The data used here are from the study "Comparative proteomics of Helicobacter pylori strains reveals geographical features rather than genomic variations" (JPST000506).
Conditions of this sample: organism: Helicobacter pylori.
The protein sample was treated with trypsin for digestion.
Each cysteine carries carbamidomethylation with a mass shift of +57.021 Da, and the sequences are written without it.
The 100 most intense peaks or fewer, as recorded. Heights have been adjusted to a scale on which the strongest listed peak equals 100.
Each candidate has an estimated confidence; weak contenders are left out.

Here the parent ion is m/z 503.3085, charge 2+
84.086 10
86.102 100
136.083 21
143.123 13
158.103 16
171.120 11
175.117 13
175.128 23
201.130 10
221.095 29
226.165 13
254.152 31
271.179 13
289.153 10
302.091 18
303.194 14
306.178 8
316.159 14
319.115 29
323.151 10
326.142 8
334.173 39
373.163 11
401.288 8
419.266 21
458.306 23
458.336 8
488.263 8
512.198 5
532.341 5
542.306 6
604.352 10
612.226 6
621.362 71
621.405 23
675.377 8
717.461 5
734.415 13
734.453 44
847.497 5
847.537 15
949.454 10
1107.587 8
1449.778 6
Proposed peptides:
1. GTIIYGLIR: 0.50
2. GTIIYGIIR: 0.50
Peaks accounted for for the first candidate: 175.117: y1, 254.152: b3-H2O, 271.179: y2-NH3, 334.173: IYG internal, 401.288: y3, 458.306: y4, 604.352: y5-NH3, 621.362: y5, 734.453: y6, 847.537: y7